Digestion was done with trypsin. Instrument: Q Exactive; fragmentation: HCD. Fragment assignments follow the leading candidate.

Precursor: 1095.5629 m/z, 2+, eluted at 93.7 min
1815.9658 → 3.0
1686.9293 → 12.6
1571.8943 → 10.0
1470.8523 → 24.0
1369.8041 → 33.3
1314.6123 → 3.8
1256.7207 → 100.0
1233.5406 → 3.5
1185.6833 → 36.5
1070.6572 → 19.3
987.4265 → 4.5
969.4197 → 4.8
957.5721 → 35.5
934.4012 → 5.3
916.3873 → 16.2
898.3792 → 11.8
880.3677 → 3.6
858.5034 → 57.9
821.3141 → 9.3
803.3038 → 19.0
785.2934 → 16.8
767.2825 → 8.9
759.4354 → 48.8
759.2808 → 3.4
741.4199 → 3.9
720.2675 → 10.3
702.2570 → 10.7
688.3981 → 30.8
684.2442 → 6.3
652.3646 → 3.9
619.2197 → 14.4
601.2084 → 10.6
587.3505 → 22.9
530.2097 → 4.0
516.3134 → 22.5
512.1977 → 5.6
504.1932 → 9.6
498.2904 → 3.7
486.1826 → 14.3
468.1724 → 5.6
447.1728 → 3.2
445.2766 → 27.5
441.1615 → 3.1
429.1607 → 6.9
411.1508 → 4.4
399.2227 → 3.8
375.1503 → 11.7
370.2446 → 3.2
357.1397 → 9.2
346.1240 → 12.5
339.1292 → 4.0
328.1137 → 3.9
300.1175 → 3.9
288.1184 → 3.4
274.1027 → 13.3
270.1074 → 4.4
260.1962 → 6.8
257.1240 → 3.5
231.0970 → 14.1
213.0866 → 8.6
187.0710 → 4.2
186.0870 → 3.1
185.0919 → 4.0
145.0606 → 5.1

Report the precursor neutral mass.
Multiplying (m/z − 1.00728) by 2 gives a neutral mass of 2189.111 Da.

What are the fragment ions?
260.1962 is y2, 445.2766 is y4, 516.3134 is y5, 587.3505 is y6, 688.3981 is y7, 759.4354 is y8, 858.5034 is y9, 957.5721 is y10, 1070.6572 is y11, 1185.6833 is y12, 1256.7207 is y13, 1369.8041 is y14, 1470.8523 is y15, 1571.8943 is y16, 1686.9293 is y17, 1815.9658 is y18, 145.0606 is b2, 274.1027 is b3, 375.1503 is b4, 504.1932 is b5, 619.2197 is b6, 720.2675 is b7, 821.3141 is b8, 934.4012 is b9, 1233.5406 is b12, 370.2446 is y3-H2O, 741.4199 is y8-H2O, 357.1397 is b4-H2O, 486.1826 is b5-H2O, 601.2084 is b6-H2O, 702.2570 is b7-H2O, 803.3038 is b8-H2O, 916.3873 is b9-H2O, 987.4265 is b10-H2O, 1314.6123 is b13-H2O, 186.0870 is internal-GQ, 187.0710 is internal-GE, 213.0866 is internal-ET-H2O, 231.0970 is internal-ET, 257.1240 is internal-AGQ, 270.1074 is internal-GET-H2O, 288.1184 is internal-GET, 328.1137 is internal-TED-H2O, 346.1240 is internal-TED, 399.2227 is internal-ADLV, 447.1728 is internal-TEDT

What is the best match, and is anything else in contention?
SGETEDTTIADLVVATAAGQIK (high)

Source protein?
Enolase (eno, A0A2K8UD82), residues 366 to 387.

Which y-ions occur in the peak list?
y2, y4, y5, y6, y7, y8, y9, y10, y11, y12, y13, y14, y15, y16, y17 and y18.